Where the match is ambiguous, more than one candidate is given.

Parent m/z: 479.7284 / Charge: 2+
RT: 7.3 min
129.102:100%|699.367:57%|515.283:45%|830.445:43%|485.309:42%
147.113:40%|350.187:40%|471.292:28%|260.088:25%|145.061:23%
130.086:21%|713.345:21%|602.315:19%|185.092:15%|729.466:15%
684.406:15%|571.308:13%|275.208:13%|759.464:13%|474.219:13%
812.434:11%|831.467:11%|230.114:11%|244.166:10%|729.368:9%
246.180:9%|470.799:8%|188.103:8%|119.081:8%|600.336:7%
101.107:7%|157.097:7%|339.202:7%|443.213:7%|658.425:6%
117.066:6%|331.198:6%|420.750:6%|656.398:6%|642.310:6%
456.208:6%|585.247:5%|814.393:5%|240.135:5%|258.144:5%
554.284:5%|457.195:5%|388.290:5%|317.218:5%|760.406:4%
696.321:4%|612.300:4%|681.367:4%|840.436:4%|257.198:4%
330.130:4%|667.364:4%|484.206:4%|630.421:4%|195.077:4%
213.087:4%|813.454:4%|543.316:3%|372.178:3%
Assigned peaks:
y1 +K	147.11
y2 +P	244.17
y3 +S	331.20
y5 +PS	515.28
y5(2+)	258.14
y6 +S	602.32
y7 +P	699.37
y7(2+)	350.19
y8 +D	814.39
b2 +SG	145.06
b3 +D	260.09
y1-H2O	129.10
y1-NH3	130.09
a2	117.07
internal PSPSS	456.21
K immonium	101.11
Interpretation: SGDPSPSSPK (prob. 99%)
Chemical formula: C39H63N11O17; Precursor mass error: +2.0 ppm; Intensity explained: 48%; Bond coverage: 7 of 9; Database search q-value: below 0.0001; From protein: RNA polymerase sigma factor SigA (sigA, B2UM02); Protein positions: 4-13; Order not fixed by the main ion series: S1-G2, P6-S7
Looks chimeric with: KTEDPAAVK (2+), giving y2 246.18, y3 317.22, b4 474.22, y5 485.31, y6 600.34, b6 642.31, b7 713.35

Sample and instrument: The analysed material came from Akkermansia muciniphila ATCC BAA-835. Conditions of this sample: strain: MucT (ATCC BAA-835); material: cells; medium: basal medium; treatment: vehicle control; time: 12 h. The protease here was trypsin. Note that the data were acquired on Orbitrap Exploris 480 with HCD fragmentation.